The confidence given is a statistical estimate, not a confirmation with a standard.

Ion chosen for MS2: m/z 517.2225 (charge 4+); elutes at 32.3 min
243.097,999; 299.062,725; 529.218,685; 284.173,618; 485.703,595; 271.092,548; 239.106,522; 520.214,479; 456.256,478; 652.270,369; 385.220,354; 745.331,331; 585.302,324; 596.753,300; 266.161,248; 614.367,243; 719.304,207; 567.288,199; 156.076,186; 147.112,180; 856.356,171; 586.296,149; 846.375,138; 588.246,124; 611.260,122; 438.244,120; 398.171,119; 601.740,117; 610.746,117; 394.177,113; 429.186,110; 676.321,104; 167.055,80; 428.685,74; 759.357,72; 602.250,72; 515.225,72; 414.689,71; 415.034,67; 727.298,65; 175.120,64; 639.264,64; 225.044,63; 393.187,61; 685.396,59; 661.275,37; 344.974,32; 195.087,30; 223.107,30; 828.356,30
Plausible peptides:
1. (+26.02)-DEYERHNSYTC(+57.02)EATHK | 0.90
Precursor error: +0.6 ppm
Share of listed intensity explained: 70%
Backbone bonds with an ion: 12 of 15
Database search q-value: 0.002
Order not fixed by the main ion series: D1-E2, Y3-R5
Explained peaks: 147.112 y1+; 284.173 y2+; 385.220 y3+; 456.256 y4+; 585.302 y5+; 745.331 y6+; 846.375 y7+; 271.092 b2+; 719.304 b5+; 856.356 b6+; 428.685 b6++; 485.703 b7++; 529.218 b8++; 610.746 b9++; 661.275 b10++; 266.161 y2-H2O+; 438.244 y4-H2O+; 567.288 y5-H2O+; 828.356 y7-H2O+; 414.689 y7-H2O++; 596.753 y10-H2O++; 520.214 b8-H2O++; 601.740 b9-H2O++; 652.270 b10-H2O++; 243.097 a2+

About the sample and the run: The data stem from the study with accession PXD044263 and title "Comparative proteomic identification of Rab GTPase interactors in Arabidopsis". The sample material stems from Arabidopsis thaliana. Sample conditions: strain: Col-0; material: roots; treatment: naphthyl acetic acid; dose: 5 µM; time: 3 days after treatment (17 days growth); medium: 0.3x Murashige and Skoog, 1% sucrose, liquid; extract: anti-GFP co-immunoprecipitation of crosslinked microsomes. Protease used: trypsin. The peptides were measured on Q Exactive.